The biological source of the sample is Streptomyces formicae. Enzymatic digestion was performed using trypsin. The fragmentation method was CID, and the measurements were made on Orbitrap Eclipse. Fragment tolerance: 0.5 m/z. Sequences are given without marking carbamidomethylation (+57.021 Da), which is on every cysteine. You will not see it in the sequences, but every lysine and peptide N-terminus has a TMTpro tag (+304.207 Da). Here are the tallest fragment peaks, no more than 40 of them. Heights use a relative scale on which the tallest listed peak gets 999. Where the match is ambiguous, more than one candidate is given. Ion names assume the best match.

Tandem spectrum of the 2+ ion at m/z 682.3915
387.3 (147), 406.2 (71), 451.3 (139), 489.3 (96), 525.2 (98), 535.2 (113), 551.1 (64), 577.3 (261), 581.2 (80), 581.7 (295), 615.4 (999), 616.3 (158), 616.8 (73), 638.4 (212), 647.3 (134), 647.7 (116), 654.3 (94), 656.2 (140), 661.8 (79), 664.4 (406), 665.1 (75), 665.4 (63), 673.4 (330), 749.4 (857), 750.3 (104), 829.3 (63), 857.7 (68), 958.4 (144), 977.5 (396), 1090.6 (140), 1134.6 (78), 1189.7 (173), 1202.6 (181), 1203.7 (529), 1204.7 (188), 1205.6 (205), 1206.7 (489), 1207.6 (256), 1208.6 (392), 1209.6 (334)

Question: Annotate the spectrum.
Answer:
387.3  y3+ +LVR
615.4  y5+ +VE
958.4  y8+ +EVD
535.2  b2+ +TE
749.4  b4+ +VD
977.5  b6+ +VE
1090.6  b7+ +L
1189.7  b8+ +V
673.4  parent-H2O++
616.3  y5+ isotope
750.3  b4+ isotope

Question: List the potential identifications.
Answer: {"TEVDVELVR": "99%"}

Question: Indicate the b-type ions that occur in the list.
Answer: b2, b4, b6, b7 and b8.

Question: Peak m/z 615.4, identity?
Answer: m/z 615.4 = y5+; the last 5 residues (VELVR), charge 1+.